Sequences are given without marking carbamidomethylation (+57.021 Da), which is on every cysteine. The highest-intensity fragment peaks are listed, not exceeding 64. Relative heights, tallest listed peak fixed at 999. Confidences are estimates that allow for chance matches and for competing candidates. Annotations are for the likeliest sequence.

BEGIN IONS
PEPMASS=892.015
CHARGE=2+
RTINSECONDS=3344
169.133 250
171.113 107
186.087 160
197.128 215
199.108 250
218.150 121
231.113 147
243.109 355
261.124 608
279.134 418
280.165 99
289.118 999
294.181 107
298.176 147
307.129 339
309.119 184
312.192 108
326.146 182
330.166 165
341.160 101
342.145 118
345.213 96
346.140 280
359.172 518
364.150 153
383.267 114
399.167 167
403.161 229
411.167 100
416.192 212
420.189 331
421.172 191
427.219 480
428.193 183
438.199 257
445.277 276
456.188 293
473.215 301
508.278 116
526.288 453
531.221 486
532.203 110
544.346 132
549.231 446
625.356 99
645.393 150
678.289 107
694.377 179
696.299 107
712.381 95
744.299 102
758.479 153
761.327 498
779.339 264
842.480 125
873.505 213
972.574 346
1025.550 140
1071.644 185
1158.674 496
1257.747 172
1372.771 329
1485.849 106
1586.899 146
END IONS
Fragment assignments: 218.150 [y2 +AK]; 445.277 [y4 +NL]; 544.346 [y5 +V]; 645.393 [y6 +T]; 758.479 [y7 +L]; 873.505 [y8 +D]; 972.574 [y9 +V]; 1071.644 [y10 +V]; 1158.674 [y11 +S]; 1257.747 [y12 +V]; 1372.771 [y13 +D]; 1485.849 [y14 +L]; 1586.899 [y15 +T]; 842.480 [y16++ +P]; 197.128 [b2 +VP]; 298.176 [b3 +T]; 526.288 [b5 +LD]; 625.356 [b6 +V]; 712.381 [b7 +S]; 1025.550 [b10 +VVD]; 280.165 [b3-H2O]; 508.278 [b5-H2O]; 694.377 [b7-H2O]; 169.133 [a2]; 294.181 [internal-PTL-H2O]; 312.192 [internal-PTL]; 330.166 [internal-TLD]; 427.219 [internal-PTLD]
Candidate sequences:
  VPTLDVSVVDLTVNLAK	0.99
Mods: none | Elemental formula: C80H139N19O26 | Explained intensity: 37% | Cleavages seen: 14 of 16 | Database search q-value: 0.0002 | Neutral mass: 1782.015 Da | Stretches of unproven order: N14-L15, A16-K17

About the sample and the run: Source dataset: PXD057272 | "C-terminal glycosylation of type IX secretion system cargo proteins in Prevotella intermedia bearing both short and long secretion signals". This sample is of Prevotella intermedia ATCC 25611 = DSM 20706 origin. Experimental condition: strain: ATCC 25611; medium: brain-heart infusion and tryptic soy broth with hemin, vitamin K and cysteine; time: 24 h growth. The protein sample was treated with trypsin for digestion. MS used: Orbitrap Fusion Lumos.